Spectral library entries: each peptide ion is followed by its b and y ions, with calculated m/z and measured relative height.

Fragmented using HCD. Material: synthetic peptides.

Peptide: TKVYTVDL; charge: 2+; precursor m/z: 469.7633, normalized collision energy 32
132.10 819 y1
230.15 420 b2
247.13 999 y2
329.22 380 b3
492.28 250 b4
593.33 300 b5
692.40 150 b6
807.42 210 b7

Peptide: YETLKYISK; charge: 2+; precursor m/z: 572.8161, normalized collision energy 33
147.11 999 y1
234.14 529 y2
293.11 669 b2
347.23 110 y3
394.16 260 b3
426.76 230 y7²⁺
491.28 140 y8²⁺
510.29 460 y4
635.34 80 b5
638.39 370 y5
751.47 260 y6
852.52 999 y7
911.49 100 b7
981.56 240 y8

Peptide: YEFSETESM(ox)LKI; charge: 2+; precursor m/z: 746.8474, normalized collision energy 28
132.10 20 y1
260.20 130 y2
293.11 999 b2
373.28 50 y3
440.18 100 b3
520.32 40 y4
527.21 30 b4
600.79 50 y10²⁺
607.35 150 y5
736.39 110 y6
837.44 350 y7
966.48 210 y8
1053.51 589 y9
1200.58 739 y10
1233.50 10 b10
1329.62 70 y11

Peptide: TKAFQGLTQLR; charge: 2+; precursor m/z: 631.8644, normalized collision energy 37
175.12 180 y1
230.15 250 b2
288.20 30 y2
301.19 170 b3
416.26 40 y3
448.26 20 b4
517.31 60 y4
581.34 60 y10²⁺
630.39 60 y5
687.41 470 y6
815.47 360 y7
962.54 549 y8
1033.58 999 y9

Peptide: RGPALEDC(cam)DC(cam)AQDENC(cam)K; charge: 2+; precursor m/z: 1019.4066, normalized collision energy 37
147.11 210 y1
307.14 999 y2
382.22 180 b4
421.19 320 y3
495.30 220 b5
550.23 220 y4
624.35 340 b6
665.26 110 y5
739.37 839 b7
899.40 100 b8
1014.43 969 b9
1174.46 240 b10
1245.50 330 b11
1373.56 260 b12
1488.58 430 b13
1617.63 180 b14
1731.67 100 b15